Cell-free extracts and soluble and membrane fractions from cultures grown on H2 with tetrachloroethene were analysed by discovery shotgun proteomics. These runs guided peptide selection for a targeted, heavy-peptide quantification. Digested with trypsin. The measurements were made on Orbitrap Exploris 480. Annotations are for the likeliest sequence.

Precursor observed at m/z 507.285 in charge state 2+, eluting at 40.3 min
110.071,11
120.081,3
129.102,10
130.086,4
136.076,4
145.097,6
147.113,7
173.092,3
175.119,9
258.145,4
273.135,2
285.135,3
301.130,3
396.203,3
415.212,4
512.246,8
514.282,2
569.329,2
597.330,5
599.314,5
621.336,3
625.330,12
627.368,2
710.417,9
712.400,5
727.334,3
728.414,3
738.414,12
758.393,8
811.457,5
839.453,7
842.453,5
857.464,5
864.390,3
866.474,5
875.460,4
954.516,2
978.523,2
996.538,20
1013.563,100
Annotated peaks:
mz,ion
1013.563,precursor
110.071,Imm-H
175.119,y1
710.417,b6
758.393,y6
839.453,b7
811.457,a7
597.330,b5
857.464,y7
621.336,y5
120.081,Imm-F
569.329,a5
Peptide matches:
1) RVHGFLER	0.99
PTMs: none
Chemical formula: C45H72N16O11
Intensity explained: 53%
Bond coverage: 6 of 7
Precursor neutral mass: 1012.555 Da
Order not fixed by the main ion series: G4-F5